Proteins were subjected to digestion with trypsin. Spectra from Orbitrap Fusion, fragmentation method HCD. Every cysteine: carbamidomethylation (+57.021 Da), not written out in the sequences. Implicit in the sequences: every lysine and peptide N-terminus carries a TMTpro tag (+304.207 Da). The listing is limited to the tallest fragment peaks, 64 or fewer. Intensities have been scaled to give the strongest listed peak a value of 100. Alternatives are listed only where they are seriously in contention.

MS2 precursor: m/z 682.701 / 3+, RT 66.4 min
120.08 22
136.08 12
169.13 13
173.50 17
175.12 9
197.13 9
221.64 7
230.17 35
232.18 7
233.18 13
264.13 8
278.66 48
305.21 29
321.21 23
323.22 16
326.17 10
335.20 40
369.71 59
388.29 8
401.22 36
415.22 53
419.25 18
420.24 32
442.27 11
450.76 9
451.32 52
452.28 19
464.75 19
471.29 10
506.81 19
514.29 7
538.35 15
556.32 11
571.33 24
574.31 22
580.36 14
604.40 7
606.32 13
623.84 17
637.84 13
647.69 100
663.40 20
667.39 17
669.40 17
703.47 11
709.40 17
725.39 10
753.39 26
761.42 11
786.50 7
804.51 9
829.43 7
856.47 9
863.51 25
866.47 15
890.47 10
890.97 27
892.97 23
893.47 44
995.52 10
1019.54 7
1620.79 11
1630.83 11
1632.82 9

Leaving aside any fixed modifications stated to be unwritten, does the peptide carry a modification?
No, nothing to report.

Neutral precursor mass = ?
By the relation M = (m/z − 1.00728) × 3, M is 2045.081 Da.

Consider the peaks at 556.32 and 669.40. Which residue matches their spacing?
The spacing of 113.08 matches leucine or isoleucine (L/I), whose residue mass is 113.08.

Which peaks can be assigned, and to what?
451.32 y_1, 580.36 y_2, 709.40 y_3, 856.47 y_4, 1019.54 y_5, 442.27 b_1, 221.64 b_1^2, 556.32 b_2, 278.66 b_2^2, 669.40 b_3, 335.20 b_3^2, 829.43 b_4, 415.22 b_4^2, 464.75 b_5^2, 514.29 b_6^2, 120.08 imm(F), 136.08 imm(Y), 305.21 intact tag

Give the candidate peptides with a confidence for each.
{"HNLCVVYFEEK": 0.99}

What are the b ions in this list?
b1, b2, b3, b4, b5 and b6.

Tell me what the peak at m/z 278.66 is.
The signal at m/z 278.66 corresponds to b_2^2, namely the first 2 residues (HN), charge 2+.